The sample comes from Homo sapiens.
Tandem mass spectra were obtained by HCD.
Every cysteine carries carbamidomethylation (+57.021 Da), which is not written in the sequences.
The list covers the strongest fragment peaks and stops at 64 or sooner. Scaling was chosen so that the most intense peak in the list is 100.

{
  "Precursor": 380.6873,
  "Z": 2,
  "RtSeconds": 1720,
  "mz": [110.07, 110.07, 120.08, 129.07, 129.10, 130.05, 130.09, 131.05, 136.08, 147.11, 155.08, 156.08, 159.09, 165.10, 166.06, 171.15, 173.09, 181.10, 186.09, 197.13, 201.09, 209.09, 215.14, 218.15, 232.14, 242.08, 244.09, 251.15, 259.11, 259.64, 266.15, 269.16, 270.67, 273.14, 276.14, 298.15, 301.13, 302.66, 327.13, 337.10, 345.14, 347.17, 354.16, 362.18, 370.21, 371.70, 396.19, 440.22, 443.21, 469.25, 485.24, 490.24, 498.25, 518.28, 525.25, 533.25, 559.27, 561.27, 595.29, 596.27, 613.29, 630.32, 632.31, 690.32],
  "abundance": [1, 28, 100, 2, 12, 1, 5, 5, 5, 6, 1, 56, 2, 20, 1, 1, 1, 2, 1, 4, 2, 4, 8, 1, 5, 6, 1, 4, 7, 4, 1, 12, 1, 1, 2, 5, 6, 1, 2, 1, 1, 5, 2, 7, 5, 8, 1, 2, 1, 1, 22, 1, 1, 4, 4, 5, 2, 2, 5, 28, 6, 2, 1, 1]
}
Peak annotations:
m/z 110.07: H immonium
m/z 120.08: F immonium
m/z 156.08: y1
m/z 197.13: int(TL-H2O)
m/z 215.14: int(TL)
m/z 244.09: int(QD)
m/z 251.15: y2-H2O
m/z 259.11: b2-NH3
m/z 269.16: y2
m/z 276.14: b2
m/z 298.15: y5-H2O 2+
m/z 327.13: int(QDT-H2O)
m/z 345.14: int(QDT)
m/z 370.21: y3
m/z 485.24: y4
m/z 595.29: y5-H2O
m/z 596.27: y5-NH3
m/z 613.29: y5
Best hit: FQDTLH
Probability: 98%
Competing matches: nothing close
Precursor error: +6.4 ppm
Cleavages seen: 5 of 5
Observed mass: 759.360 Da